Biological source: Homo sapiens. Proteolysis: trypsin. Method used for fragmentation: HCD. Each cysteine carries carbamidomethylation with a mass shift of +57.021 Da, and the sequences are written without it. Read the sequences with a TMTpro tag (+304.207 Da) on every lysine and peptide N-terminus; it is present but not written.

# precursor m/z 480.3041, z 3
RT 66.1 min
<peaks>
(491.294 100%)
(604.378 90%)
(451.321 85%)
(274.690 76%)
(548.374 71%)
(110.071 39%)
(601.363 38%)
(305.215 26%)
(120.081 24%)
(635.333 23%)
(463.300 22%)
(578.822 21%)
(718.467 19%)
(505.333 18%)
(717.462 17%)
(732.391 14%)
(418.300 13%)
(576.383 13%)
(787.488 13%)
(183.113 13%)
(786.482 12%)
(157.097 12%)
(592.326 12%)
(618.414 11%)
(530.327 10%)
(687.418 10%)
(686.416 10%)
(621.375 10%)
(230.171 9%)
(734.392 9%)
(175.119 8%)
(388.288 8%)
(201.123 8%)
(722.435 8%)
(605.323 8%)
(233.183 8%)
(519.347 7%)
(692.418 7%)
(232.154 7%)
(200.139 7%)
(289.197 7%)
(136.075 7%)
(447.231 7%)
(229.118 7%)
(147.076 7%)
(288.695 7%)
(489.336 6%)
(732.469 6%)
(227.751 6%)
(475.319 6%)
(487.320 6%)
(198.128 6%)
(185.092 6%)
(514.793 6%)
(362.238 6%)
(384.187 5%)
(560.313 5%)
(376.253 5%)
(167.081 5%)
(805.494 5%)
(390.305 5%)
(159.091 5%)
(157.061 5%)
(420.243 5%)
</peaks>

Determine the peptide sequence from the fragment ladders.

With a charge of 3+, the precursor at m/z 480.3041 amounts to 1437.890 Da as a neutral molecule.

With water plus a proton (19.018) as the starting point, the y ladder from the C-terminus reads:
y1 451.321: +432.303 = K(+304.21)
y2 548.374: +97.053 = P
y4 722.435: +174.061 = perhaps S + S
Subtract the last y ion from the whole peptide (MH+): 716.46 = residues not identified by this step

The b series is read from the N-terminus and starts from a proton (1.007):
b1 491.294: +490.287 = W with the terminal +304.21
b2 604.378: +113.084 = L/I
b3 717.462: +113.084 = L/I

These singly charged ions give only part of the sequence: WLL<174.061>PK. Any L could be I.

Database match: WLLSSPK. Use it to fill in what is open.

174.061 Da is SS, whose residues add up to 174.064.
Peptide mass: 1437.884 Da (calculated).

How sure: 95%
Labelled peaks: 451.321 (y1); 548.374 (y2); 274.690 (y2²⁺); 722.435 (y4); 491.294 (b1); 604.378 (b2); 717.462 (b3); 786.482 (b4-H2O); 463.300 (a1); 576.383 (a2); 157.097 (int. SP-CO); 167.081 (int. SP-H2O); 183.113 (int. LS-H2O); 185.092 (int. SP); 201.123 (int. LS); 159.091 (immonium W); 305.215 (cleaved tag)